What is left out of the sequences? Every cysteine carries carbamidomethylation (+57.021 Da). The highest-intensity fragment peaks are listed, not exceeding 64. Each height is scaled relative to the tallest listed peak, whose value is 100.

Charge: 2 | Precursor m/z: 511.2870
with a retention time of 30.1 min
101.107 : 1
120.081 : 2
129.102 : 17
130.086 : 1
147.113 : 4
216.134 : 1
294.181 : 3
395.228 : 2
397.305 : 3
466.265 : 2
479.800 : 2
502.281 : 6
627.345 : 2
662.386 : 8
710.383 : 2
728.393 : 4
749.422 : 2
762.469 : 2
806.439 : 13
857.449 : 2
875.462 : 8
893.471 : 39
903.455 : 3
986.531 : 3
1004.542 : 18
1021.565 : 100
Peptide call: KSGSPVATFK - 99%
Chemical formula: C46H76N12O14
Monoisotopic mass: 1020.5604 Da
Precursor error: -0.9 ppm
Intensity explained: 88%
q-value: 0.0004
From protein: Glutamate-rich WD repeat-containing protein 1 (GRWD1, Q9BQ67)
Species: Homo sapiens
Marked peaks: 147.113 [y1], 294.181 [y2], 395.228 [y3], 466.265 [y4], 662.386 [y6], 749.422 [y7], 806.439 [y8], 893.471 [y9], 216.134 [b2], 627.345 [b7], 728.393 [b8], 875.462 [b9], 129.102 [y1-H2O], 130.086 [y1-NH3], 710.383 [b8-H2O], 857.449 [b9-H2O], 101.107 [a1], 502.281 [prec-H2O++], 1021.565 [prec], 120.081 [F immonium]

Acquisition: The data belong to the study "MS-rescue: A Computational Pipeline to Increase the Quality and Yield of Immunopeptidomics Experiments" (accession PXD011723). Sample species: Homo sapiens. Digestion enzyme: none used. Which instrument? Orbitrap Fusion Lumos.